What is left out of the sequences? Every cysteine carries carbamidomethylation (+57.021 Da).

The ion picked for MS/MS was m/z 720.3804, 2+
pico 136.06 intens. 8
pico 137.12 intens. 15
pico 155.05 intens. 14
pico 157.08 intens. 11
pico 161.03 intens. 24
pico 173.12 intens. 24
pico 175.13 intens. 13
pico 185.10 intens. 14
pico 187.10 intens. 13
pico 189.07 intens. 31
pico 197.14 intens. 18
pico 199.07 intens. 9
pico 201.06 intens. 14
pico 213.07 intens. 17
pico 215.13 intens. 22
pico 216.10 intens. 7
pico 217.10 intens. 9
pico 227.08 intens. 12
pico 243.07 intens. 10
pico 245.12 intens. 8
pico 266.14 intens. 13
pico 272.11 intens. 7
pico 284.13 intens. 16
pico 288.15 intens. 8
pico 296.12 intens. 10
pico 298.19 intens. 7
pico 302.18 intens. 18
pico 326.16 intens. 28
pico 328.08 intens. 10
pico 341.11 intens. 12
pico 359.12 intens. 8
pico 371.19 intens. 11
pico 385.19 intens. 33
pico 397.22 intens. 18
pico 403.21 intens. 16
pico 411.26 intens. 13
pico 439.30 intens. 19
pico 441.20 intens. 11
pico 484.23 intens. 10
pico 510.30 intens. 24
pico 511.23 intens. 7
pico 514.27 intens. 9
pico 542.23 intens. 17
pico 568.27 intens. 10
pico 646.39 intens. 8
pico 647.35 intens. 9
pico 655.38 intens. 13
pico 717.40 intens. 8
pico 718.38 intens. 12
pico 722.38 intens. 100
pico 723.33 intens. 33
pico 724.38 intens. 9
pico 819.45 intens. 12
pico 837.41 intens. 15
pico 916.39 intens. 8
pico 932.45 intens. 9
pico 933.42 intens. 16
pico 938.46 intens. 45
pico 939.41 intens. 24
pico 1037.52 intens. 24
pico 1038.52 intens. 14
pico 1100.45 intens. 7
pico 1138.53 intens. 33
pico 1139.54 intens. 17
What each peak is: 722.38 y6, 938.46 y8, 385.19 b4-H2O, 723.33 y6 M+1, 1138.53 y10, 189.07 b2, 510.30 y4, 161.03 a2, 1037.52 y9, 939.41 y8 M+1, 397.22 y3, 302.18 b3, 1139.54 y10 M+1, 403.21 b4, 284.13 y2 or b3-H2O, 837.41 y7, 137.12 y1-H2O, 155.05 y1, 1038.52 y9 M+1, 266.14 y2-H2O, 819.45 y7-H2O, 718.38 b7, 484.23 b5-H2O, 511.23 y4 M+1
Likeliest peptide: GMITVTDPDLIEK(+8) [confident]
PTMs: a heavy SILAC label on K13; Calculated mass: 1438.7469 Da; Precursor mass error: -0.4 ppm; Explained intensity: 54%; Bonds covered: 9 of 12; From protein: Ubiquitin-like modifier-activating enzyme 6 (UBA6, A0AVT1); Species: Homo sapiens; Order not shown by the fragments: G1-M2, P8-D9, I11-E12

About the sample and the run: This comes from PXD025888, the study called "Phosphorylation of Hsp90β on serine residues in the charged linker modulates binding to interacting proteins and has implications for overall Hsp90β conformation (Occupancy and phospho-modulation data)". The sample was obtained from Homo sapiens. Data acquired on Orbitrap Fusion. Fragments were measured at unit resolution, so match them within 0.5 m/z.